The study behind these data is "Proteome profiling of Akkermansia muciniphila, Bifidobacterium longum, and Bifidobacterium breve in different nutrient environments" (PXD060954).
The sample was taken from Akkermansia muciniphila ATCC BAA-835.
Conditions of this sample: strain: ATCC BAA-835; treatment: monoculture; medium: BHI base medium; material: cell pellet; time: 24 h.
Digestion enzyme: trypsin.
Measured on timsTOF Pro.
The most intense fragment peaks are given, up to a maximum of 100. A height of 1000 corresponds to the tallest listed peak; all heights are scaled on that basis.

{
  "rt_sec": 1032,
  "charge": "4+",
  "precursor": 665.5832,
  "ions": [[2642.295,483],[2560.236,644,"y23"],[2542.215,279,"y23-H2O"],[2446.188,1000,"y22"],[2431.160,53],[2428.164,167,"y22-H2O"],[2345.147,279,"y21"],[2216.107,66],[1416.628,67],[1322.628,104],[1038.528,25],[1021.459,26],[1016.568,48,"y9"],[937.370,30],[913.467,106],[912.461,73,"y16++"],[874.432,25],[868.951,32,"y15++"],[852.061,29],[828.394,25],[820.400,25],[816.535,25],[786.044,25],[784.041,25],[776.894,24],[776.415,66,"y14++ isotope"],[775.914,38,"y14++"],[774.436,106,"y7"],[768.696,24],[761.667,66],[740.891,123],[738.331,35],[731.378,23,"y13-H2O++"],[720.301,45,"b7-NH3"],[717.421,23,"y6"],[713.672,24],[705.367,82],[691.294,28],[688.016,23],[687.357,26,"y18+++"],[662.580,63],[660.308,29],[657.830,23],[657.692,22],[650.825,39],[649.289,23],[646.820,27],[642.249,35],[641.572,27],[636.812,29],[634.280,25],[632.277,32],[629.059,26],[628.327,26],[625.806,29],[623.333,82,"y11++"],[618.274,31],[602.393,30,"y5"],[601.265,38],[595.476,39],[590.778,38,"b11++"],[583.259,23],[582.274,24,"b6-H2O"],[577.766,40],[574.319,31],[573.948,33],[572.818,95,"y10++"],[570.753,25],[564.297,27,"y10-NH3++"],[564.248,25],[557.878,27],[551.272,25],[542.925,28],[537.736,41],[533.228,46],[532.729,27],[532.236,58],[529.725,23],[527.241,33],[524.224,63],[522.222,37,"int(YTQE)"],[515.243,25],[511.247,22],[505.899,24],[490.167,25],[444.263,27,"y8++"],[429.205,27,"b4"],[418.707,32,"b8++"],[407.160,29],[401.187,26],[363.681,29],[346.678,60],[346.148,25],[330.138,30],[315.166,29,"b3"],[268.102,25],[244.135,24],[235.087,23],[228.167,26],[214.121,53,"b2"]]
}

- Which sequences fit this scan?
  VNTNGNHVSWAAYTQELGDKDIVK
P(correct): 99%
Lower-ranked matches: -

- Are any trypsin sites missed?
  1, namely after K20.

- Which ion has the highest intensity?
  Assignment for m/z 2446.188: y22, i.e. the last 22 residues (TNGNHVSWAAYTQELGDKDIVK), charge 1+.

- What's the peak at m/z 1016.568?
  The ion y9 gives the peak at m/z 1016.568; it corresponds to the last 9 residues (ELGDKDIVK), charge 1+.